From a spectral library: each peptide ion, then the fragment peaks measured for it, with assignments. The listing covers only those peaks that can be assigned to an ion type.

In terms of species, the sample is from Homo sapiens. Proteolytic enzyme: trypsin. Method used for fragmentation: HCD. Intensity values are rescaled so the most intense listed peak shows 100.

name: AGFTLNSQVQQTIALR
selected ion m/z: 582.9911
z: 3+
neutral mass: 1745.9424
m/z	I(rel)	label
120.082	77	imm F
129.067	11	b2
158.093	9	y1-NH3
175.120	49	y1
185.130	8	internal-IA
187.145	20	internal-TL-CO
197.130	8	internal-TL-H2O
202.084	7	internal-NS
215.140	10	internal-TL
216.099	23	internal-SQ
221.129	6	internal-FT-CO
228.136	18	internal-LN
231.114	15	internal-FT-H2O
249.125	12	internal-FT
271.179	8	y2-NH3
276.136	11	b3
288.136	14	internal-GFT-H2O
288.205	19	y2
306.146	9	internal-GFT
312.132	9	internal-NSQ-H2O
315.168	10	internal-LNS
330.143	17	internal-NSQ
342.216	15	y3-NH3
356.196	6	internal-QVQ
359.175	17	b4-H2O
359.242	77	y3
377.184	12	b4
406.247	16	y7-H2O++
429.214	9	internal-NSQV
462.273	6	a5
472.258	16	b5-H2O
472.327	64	y4
490.271	7	b5
573.376	95	y5
586.304	6	b6-H2O
587.290	6	b6-NH3
683.423	31	y6-H2O
684.413	28	y6-NH3
701.435	100	y6
801.398	10	b8-H2O
802.385	11	b8-NH3
811.484	24	y7-H2O
812.473	33	y7-NH3
819.407	8	b8
829.494	53	y7
910.550	10	y8-H2O
928.562	24	y8
Chance of being right: 99%

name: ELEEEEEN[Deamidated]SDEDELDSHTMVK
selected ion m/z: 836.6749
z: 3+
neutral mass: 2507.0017
m/z	I(rel)	label
102.056	81	a1
129.103	49	y1-H2O
130.086	24	y1-NH3
147.113	46	y1
215.139	100	a2
217.082	13	internal-EN[Deamidated]-CO
225.124	40	b2-H2O
231.098	24	internal-EE-CO
241.082	77	internal-EE-H2O
243.134	43	b2
245.077	29	internal-EN[Deamidated]
246.182	22	y2
259.093	92	internal-EE
354.167	31	b3-H2O
370.125	30	internal-EEE-H2O
372.176	15	b3
388.135	24	internal-EEE
478.270	18	y4
483.206	13	b4-H2O
702.360	23	y6
753.326	27	y13++
810.840	39	y14++
817.389	30	y7
866.352	19	y15-H2O++
875.362	18	y15++
930.474	21	y8
930.879	20	y16-H2O++
939.887	16	y16++
995.395	13	y17-H2O++
1059.521	16	y9
1174.548	19	y10
1303.587	12	y11
1418.612	12	y12
Chance of being right: 99%

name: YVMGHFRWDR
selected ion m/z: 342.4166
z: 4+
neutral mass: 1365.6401
m/z	I(rel)	label
110.071	8	imm H
112.087	2	imm R-NH3
120.081	2	imm F
136.075	100	imm Y
167.092	4	internal-GH-CO
175.119	30	y1
195.087	9	internal-GH
203.121	16	internal-VM-CO
231.115	2	internal-VM
235.143	17	a2
263.138	2	b2
290.144	2	y2
306.155	7	y6+++
306.489	7	y6+++ 13C
325.162	7	y7+++
326.128	3	internal-MGH
368.842	7	y8+++
390.199	17	y5++
450.217	4	y6-NH3++
458.729	15	y6++
476.223	5	y3
478.234	3	y7-H2O++
478.729	7	y7-NH3++
487.240	95	y7++
498.257	2	internal-GHFR
543.756	3	y8-H2O++
544.248	6	y8-NH3++
552.760	70	y8++
605.282	2	internal-FRWD
615.302	2	y4-NH3
762.368	8	y5-NH3
Chance of being right: 99%

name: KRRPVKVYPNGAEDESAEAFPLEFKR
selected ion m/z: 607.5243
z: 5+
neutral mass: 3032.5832
m/z	I(rel)	label
120.081	24	imm F
175.119	7	y1
201.087	12	internal-AE
217.081	6	internal-ES
243.109	6	internal-NGA
245.076	9	internal-ED
272.123	6	internal-AEA
288.118	6	internal-ESA
359.155	5	internal-SAEA
395.234	36	y6++
432.593	7	b11+++
450.277	14	y3
456.273	18	b12+++
468.768	14	y7++
499.288	9	b13+++
504.286	9	y8++
514.329	12	b8++
537.630	20	b14+++
559.803	5	y9-H2O++
568.808	12	y9++
579.323	11	y4
580.643	10	b15+++
604.122	4	precursor-NH3^5
604.323	21	y10++
619.876	15	b10++
639.878	7	b11-NH3++
647.842	24	y11++
676.343	13	b18+++
683.905	28	b12++
692.408	9	y5
703.363	6	y12-H2O++
712.362	8	y12++
739.911	10	b13-NH3++
748.424	14	b13++
769.876	18	y13++
789.459	100	y6
797.430	7	b14-NH3++
805.941	13	b14++
825.391	7	y14-H2O++
834.397	16	y14++
870.459	9	b15++
904.974	5	b16-H2O++
936.527	24	y7
1007.565	16	y8
1136.608	8	y9
Chance of being right: 99%

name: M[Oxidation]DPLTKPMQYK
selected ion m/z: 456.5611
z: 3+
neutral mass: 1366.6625
m/z	I(rel)	label
129.102	66	y1-H2O
130.086	9	y1-NH3
136.076	10	imm Y
147.113	12	y1
183.149	24	internal-PL-CO
199.071	18	b2-CH4SO
201.106	4	internal-PM-CO
211.144	16	internal-PL
212.141	3	internal-TK-H2O
229.101	3	internal-PM
230.150	11	internal-TK
235.074	3	a2
245.060	3	b2-H2O
263.069	22	b2
296.123	3	b3-CH4SO
310.176	10	y2
312.192	9	internal-PLT
333.667	31	y5++
357.159	18	internal-PMQ
369.208	20	y9+++
397.716	3	y6++
409.208	14	b4-CH4SO
420.222	7	y3-H2O
421.209	9	y3-NH3
435.228	57	precursor-CH4SO+++
438.233	7	y3
450.885	3	precursor-NH3+++
504.779	17	y8++
510.256	10	b5-CH4SO
520.224	3	internal-PMQY
544.304	3	y9-H2O++
544.805	3	y9-H2O++ 13C
553.306	41	y9++
569.276	17	y4
649.302	3	y5-NH3
666.327	100	y5
794.425	9	y6
895.466	30	y7
Chance of being right: 99%

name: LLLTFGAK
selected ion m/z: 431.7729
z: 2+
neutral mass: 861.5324
m/z	I(rel)	label
120.081	9	imm F
129.102	10	y1-H2O
130.086	5	y1-NH3
147.113	10	y1
187.144	3	internal-LT-CO
197.128	2	internal-LT-H2O
199.180	79	a2
200.139	2	y2-H2O
205.097	4	internal-FG
215.139	4	internal-LT
218.150	8	y2
221.128	4	internal-TF-CO
227.175	24	b2
231.113	1	internal-TF-H2O
249.123	3	internal-TF
275.171	24	y3
276.134	3	internal-FGA
288.134	1	internal-TFG-H2O
306.145	8	internal-TFG
310.214	1	internal-LLT-H2O
328.223	2	internal-LLT
366.225	1	y7-H2O++
377.182	6	internal-TFGA
419.228	3	internal-LTFG
422.239	31	y4
505.275	2	y5-H2O
523.287	36	y5
618.361	10	y6-H2O
636.371	100	y6
731.446	2	y7-H2O
749.455	27	y7
Chance of being right: 99%